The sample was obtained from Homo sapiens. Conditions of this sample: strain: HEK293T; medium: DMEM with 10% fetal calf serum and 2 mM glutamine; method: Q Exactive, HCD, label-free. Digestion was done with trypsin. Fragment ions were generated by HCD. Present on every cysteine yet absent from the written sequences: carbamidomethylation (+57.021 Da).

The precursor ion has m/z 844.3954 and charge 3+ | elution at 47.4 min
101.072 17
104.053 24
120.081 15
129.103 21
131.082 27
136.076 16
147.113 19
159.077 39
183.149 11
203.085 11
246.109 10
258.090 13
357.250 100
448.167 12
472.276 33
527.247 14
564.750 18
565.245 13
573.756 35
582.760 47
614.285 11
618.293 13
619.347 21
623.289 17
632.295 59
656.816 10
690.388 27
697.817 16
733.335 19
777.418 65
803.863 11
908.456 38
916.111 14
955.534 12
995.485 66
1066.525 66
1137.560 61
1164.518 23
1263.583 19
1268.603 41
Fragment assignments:
- 147.113: y1
- 357.250: y3
- 472.276: y4
- 619.347: y5
- 690.388: y6
- 777.418: y7
- 908.456: y8
- 995.485: y9
- 1066.525: y10
- 1137.560: y11
- 1268.603: y12
- 159.077: b2
- 246.109: b3
- 448.167: b5
- 1164.518: b12
- 582.760: b12++
- 1263.583: b13
- 632.295: b13++
- 697.817: b14++
- 733.335: b15++
- 129.103: y1-H2O
- 573.756: b12-H2O++
- 623.289: b13-H2O++
- 803.863: b17-NH3++
- 131.082: a2
- 203.085: internal MA
- 101.072: Imm-Q
- 104.053: Imm-M
- 120.081: Imm-F
Proposed sequence: SASDSSGKQSTQVMAASMSAFDPLK (prob. 0.99)
PTMs: none
Formula: C104H171N29O40S2
Theoretical neutral mass: 2530.1680 Da
Precursor error: -1.4 ppm
Intensity explained: 87%
Backbone bonds with an ion: 15 of 24
Source protein: Protein TFG (TFG, Q92734)
Residues: 148-172
Organism: Homo sapiens
Measured neutral mass: 2530.164 Da
Order not fixed by the main ion series: S1-A2, D4-S5, S6-Q12, P23-L24